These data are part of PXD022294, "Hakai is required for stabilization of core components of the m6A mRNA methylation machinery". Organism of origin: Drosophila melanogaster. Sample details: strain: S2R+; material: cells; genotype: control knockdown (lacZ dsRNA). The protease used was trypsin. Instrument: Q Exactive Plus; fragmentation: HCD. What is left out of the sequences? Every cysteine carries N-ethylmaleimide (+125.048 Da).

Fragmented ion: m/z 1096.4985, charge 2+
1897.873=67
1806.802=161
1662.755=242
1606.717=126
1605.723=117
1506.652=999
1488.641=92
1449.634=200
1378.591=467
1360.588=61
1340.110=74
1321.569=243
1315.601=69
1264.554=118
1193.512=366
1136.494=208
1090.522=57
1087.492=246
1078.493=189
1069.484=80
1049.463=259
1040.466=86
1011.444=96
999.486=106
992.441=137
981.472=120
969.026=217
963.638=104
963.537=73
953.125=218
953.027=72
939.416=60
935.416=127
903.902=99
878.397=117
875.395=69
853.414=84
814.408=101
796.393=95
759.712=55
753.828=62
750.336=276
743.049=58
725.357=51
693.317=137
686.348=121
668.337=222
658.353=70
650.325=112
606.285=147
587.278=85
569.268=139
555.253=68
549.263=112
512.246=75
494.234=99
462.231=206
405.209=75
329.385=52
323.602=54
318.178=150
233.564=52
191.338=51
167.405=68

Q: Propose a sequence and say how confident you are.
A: LGGSAGSGVGAGGAGSGGGGAGSGSGSGGGK - very strong

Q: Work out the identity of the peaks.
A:
| m/z | ion |
|---|---|
| 318.178 | y4 |
| 405.209 | y5 |
| 462.231 | y6 |
| 512.246 | b7-H2O |
| 549.263 | y7 |
| 569.268 | b8-H2O |
| 587.278 | b8 |
| 606.285 | y8 |
| 658.353 | a9 |
| 668.337 | b9-H2O |
| 686.348 | b9 |
| 693.317 | y9 |
| 725.357 | b10-H2O |
| 750.336 | y10 |
| 753.828 | y22 2+ |
| 796.393 | b11-H2O |
| 814.408 | b11 |
| 853.414 | b12-H2O |
| 875.395 | y25 2+ |
| 878.397 | y12 |
| 903.902 | y26 2+ |
| 935.416 | y13 |
| 939.416 | y27 2+ |
| 981.472 | b14-H2O |
| 992.441 | y14 |
| 999.486 | b14 |
| 1011.444 | y29 2+ |
| 1049.463 | y15 |
| 1087.492 | p-H2O 2+ |
| 1136.494 | y16 |
| 1193.512 | y17 |
| 1264.554 | y18 |
| 1321.569 | y19 |
| 1360.588 | y20-H2O |
| 1378.591 | y20 |
| 1449.634 | y21 |
| 1488.641 | y22-H2O |
| 1506.652 | y22 |
| 1605.723 | y23 |
| 1606.717 | y23 M+1 |
| 1662.755 | y24 |
| 1806.802 | y26 |

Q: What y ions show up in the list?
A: y4, y5, y6, y7, y8, y9, y10, y12, y13, y14, y15, y16, y17, y18, y19, y20, y21, y22, y23, y24, y25, y26, y27 and y29.

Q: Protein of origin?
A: non-specific serine/threonine protein kinase (Tlk, B7Z126), residues 511 to 541; the same sequence is also encoded elsewhere (other genes: 3).

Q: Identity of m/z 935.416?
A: Peak m/z 935.416 -> y13: the last 13 residues (GGAGSGSGSGGGK), charge 1+.